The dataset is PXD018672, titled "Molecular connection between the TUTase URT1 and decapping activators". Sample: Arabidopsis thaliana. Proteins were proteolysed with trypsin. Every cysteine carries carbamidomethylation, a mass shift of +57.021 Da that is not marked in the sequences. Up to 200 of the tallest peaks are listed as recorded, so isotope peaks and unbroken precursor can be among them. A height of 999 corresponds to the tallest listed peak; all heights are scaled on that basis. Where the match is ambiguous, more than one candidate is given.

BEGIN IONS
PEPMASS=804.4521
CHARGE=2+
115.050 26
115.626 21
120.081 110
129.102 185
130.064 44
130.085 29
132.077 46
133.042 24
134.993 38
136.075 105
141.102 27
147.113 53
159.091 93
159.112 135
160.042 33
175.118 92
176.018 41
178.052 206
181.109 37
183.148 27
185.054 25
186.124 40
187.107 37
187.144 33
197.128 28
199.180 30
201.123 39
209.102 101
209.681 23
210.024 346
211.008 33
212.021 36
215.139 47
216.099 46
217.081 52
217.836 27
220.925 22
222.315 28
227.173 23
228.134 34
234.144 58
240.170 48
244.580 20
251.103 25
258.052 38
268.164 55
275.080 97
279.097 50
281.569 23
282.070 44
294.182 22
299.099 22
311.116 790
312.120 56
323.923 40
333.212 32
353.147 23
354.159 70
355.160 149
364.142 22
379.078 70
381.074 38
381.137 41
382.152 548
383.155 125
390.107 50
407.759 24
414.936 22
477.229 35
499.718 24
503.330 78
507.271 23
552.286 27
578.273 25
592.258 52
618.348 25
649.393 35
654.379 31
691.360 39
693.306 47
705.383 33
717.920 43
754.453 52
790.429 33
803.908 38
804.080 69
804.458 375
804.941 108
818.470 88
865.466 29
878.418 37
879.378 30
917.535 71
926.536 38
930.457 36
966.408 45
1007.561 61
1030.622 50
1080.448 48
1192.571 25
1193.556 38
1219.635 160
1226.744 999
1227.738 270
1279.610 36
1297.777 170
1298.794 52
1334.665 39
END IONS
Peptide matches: {"[+42.0106]-MHAPVLVLSDSLKR": 0.99}
PTMs: acetylation on the N-terminus
Calculated monoisotopic mass: 1606.8865 Da
Precursor error: +2.0 ppm
Share of listed intensity explained: 46%
Bonds covered: 10 of 13
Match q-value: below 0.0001
Observed mass: 1606.890 Da
Order taken from the database: P4-V5, S11-K13
Peak annotations:
y1 175.12
internal-HA-CO 181.11
internal-PV 197.13
internal-LS 201.12
internal-HA 209.10
internal-APV 268.16
b2 311.12
b2 13C 312.12
a3 354.16
b3-H2O 364.14
b3 382.15
b3 13C 383.16
y4 503.33
b5 578.27
y5 618.35
y12++ 649.39
b6 691.36
y6 705.38
y13++ 717.92
b7 790.43
y7 818.47
y8 917.54
y9 1030.62
y11 1226.74
y11 13C 1227.74
y12 1297.78